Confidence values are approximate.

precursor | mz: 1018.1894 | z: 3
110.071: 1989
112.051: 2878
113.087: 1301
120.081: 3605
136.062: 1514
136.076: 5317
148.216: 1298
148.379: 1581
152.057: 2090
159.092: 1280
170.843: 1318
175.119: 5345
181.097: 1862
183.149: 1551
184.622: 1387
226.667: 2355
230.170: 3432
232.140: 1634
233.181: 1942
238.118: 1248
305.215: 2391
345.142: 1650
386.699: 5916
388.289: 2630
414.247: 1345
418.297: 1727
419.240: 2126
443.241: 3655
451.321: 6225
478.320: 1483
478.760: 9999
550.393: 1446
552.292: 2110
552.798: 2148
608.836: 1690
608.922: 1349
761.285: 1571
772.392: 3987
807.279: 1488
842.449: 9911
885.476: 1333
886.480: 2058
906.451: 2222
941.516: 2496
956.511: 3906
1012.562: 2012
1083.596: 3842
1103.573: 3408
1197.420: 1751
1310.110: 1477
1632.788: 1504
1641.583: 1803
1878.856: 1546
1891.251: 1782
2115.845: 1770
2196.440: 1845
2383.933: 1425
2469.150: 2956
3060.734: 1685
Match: [TMTpro]-HSQDLAFLSM[Oxidation]LNDIAAVPATAM[Oxidation]PFR
Certainty: 90%
Matched intensity: 49%; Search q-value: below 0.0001; Organism: Homo sapiens; Observed mass: 3051.546 Da; Order taken from the database: H1-D4, S9-V17, P18-M22, P23-F24
Peak assignments: 110.071: imm. H, 120.081: imm. F, 175.119: y1, 305.215: intact tag, 386.699: b4^2, 419.240: y3, 443.241: b5^2, 478.760: b6^2, 552.292: b7^2, 552.798: b7^2 M+1, 608.836: b8^2, 772.392: b4, 842.449: y8-CH4SO, 885.476: b5, 906.451: y8, 941.516: y9-CH4SO, 956.511: b6, 1012.562: y10-CH4SO, 1083.596: y11-CH4SO, 1103.573: b7

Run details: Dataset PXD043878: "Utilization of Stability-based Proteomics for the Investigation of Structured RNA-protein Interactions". The sample was sourced from Homo sapiens. Conditions of this sample: strain: LNCaP; material: nuclear lysate. Protease used: trypsin. Recorded with HCD fragmentation (instrument: Orbitrap Exploris 480).